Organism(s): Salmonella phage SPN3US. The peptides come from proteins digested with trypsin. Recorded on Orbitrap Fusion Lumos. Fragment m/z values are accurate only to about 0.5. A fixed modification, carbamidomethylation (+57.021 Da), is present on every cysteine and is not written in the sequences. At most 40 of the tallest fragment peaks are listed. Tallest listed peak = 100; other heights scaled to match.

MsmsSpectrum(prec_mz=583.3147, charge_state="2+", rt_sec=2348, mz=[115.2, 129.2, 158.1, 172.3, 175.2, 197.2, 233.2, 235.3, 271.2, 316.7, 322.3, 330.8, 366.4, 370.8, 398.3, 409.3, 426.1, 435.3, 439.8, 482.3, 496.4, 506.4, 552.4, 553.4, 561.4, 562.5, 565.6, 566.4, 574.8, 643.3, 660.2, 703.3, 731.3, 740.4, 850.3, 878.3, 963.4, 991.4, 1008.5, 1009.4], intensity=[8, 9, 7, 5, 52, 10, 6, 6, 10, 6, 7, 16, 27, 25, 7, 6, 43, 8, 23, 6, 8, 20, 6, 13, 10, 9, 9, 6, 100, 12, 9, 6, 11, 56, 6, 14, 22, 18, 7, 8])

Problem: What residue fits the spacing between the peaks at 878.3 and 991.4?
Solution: The two peaks differ by 113.1; this matches leucine or isoleucine (L/I), residue mass 113.1.

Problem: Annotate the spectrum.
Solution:
| m/z | ion |
|---|---|
| 158.1 | y(1)-17 |
| 175.2 | y(1) |
| 322.3 | y(5)^2+ |
| 330.8 | b(6)^2+ |
| 366.4 | b(7)^2+ |
| 370.8 | y(6)^2+ |
| 398.3 | a(4) |
| 409.3 | b(4)-17 |
| 426.1 | b(4) |
| 435.3 | y(3) |
| 439.8 | b(8)^2+ |
| 496.4 | b(9)^2+ |
| 506.4 | y(4) |
| 574.8 | prec-18^2+ |
| 643.3 | y(5) |
| 660.2 | b(6) |
| 703.3 | a(7) |
| 731.3 | b(7) |
| 740.4 | y(6) |
| 850.3 | a(8) |
| 878.3 | b(8) |
| 963.4 | a(9) |
| 991.4 | b(9) |

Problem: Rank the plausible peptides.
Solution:
* [Gln->pyro-Glu]-QTGRPHAFLR 0.99

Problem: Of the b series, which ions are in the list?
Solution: b4, b6, b7, b8 and b9.

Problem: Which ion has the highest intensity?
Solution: m/z 574.8, ion prec-18^2+, the whole peptide after loss of water.

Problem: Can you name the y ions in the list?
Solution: y1, y3, y4, y5 and y6.